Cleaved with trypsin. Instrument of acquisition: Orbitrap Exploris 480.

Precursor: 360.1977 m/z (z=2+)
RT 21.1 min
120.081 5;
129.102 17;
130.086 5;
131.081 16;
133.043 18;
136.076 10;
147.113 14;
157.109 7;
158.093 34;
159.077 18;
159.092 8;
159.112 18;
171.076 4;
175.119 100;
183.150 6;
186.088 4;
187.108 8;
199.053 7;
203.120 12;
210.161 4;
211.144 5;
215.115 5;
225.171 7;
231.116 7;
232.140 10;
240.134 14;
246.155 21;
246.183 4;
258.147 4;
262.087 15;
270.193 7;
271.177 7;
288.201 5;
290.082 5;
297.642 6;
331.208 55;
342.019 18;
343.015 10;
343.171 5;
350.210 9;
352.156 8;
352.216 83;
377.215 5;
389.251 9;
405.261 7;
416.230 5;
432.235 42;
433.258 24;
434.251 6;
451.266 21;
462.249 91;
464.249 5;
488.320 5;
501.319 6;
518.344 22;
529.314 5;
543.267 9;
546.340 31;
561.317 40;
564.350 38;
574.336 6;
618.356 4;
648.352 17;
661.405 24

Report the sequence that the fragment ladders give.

Neutral precursor mass: 718.381 Da, from m/z 360.1977 at charge 2+.

The y series is read from the C-terminus and starts from water plus a proton (19.018):
y1 175.119: +156.101 = R
y2 232.140: +57.021 = G
y3 331.208: +99.068 = V
y4 462.249: +131.041 = M
y5 561.317: +99.068 = V
y6 648.352: +87.035 = S
Remaining mass between the last y ion and MH+: 71.04 = A

Take a proton (1.007) as the start and read the b series from the N-terminus:
b2 159.077: +158.070 = a gap (could be A + S, or G + T, in either order)
b3 258.147: +99.070 = V

The matched peptide reads ASVMVGR and has a calculated mass of 718.380 Da.

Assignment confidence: firm
Peak assignments: 175.12: y1; 232.14: y2; 331.21: y3; 462.25: y4; 561.32: y5; 648.35: y6; 159.08: b2; 258.15: b3; 157.11: y1-H2O; 158.09: y1-NH3; 215.12: y2-NH3; 240.13: b3-H2O; 131.08: a2